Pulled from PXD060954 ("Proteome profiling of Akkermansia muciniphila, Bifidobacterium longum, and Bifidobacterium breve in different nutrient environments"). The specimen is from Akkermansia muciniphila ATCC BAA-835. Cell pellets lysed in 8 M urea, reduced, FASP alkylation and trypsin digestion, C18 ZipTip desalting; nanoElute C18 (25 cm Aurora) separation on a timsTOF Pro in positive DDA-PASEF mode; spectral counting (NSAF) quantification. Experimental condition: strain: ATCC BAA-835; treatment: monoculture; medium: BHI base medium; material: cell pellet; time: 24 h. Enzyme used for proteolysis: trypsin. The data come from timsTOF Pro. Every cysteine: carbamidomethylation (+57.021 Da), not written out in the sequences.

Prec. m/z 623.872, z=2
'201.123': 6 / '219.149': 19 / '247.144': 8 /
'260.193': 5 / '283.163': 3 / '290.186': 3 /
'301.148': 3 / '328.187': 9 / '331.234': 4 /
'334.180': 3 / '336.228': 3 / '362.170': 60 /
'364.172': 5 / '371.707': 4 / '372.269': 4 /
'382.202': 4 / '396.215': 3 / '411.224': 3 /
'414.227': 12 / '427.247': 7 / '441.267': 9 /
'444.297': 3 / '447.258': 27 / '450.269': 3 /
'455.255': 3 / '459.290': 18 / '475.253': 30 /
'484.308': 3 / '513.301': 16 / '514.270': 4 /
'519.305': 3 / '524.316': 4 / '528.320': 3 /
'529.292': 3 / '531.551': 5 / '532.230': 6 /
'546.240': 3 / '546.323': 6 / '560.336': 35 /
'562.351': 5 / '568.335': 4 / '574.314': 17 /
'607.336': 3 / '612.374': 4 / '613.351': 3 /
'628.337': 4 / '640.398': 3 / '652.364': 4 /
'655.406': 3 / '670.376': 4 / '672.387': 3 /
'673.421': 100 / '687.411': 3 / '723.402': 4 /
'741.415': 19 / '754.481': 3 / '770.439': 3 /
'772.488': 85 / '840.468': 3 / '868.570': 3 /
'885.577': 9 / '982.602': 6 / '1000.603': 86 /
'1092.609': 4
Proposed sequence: FVDLVITQAIK
P(correct): 99%
Chemical formula: C59H99N13O16 | Monoisotopic mass: 1245.7333 Da | Matched intensity: 75% | Bond coverage: 8 of 10 | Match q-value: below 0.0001 | Protein: Type II secretion system protein E (Amuc_1585, B2ULL8)
Peak labels: a2 (219.149); b2 (247.144); y2 (260.193); int. TQA (301.148); int. VDL (328.187); y3 (331.234); a3 (334.180); b3 (362.170); int. DLVI (441.267); a4 (447.258); y4 (459.290); b4 (475.253); a5 (546.323); y5 (560.336); b5 (574.314); y6-H2O (655.406); y6 (673.421); b6 (687.411); y7-H2O (754.481); b7-H2O (770.439); y7 (772.488); y8 (885.577); y9-H2O (982.602); y9 (1000.603)